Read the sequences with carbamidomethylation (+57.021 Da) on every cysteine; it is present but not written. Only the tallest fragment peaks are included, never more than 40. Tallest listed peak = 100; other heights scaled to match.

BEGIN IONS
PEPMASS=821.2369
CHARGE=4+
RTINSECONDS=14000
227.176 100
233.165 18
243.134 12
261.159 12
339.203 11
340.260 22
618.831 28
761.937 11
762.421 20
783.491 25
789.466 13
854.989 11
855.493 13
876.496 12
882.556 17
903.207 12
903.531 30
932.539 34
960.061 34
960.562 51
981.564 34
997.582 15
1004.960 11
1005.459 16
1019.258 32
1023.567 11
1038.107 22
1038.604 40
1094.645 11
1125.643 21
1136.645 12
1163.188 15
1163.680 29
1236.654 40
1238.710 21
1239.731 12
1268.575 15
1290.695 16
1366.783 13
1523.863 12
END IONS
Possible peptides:
  LLLFSPSVVHLGVPLSVGVQLQDVPRGQVVK picked at isotope +1 (prob. 0.90)
Modified residues: none; Formula: C152H254N40O40; Theoretical neutral mass: 3279.9071 Da; Share of listed intensity explained: 55%; Measured neutral mass: 3280.918 Da (M+1 peak); Order not shown by the fragments: F4-S5, P6-V9, G12-V13, P14-L15, S16-V17, G18-V19, P25-K31
Peak labels:
y7 783.491
y8 882.556
y9 997.582
y10 1125.643
y11 1238.710
y12 1366.783
y14²⁺ 761.937
y16²⁺ 854.989
y18²⁺ 960.061
y20²⁺ 1038.107
y21²⁺ 1094.645
y22²⁺ 1163.188
y26³⁺ 903.207
b2 227.176
b3 340.260
y16²⁺ iso1 855.493
y18²⁺ iso1 960.562
y20²⁺ iso1 1038.604
y22²⁺ iso1 1163.680

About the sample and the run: The biological source of the sample is Homo sapiens. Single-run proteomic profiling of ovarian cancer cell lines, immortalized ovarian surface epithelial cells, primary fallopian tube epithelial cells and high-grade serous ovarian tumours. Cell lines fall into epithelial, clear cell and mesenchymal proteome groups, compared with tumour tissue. Protease: trypsin. MS/MS fragmentation: HCD.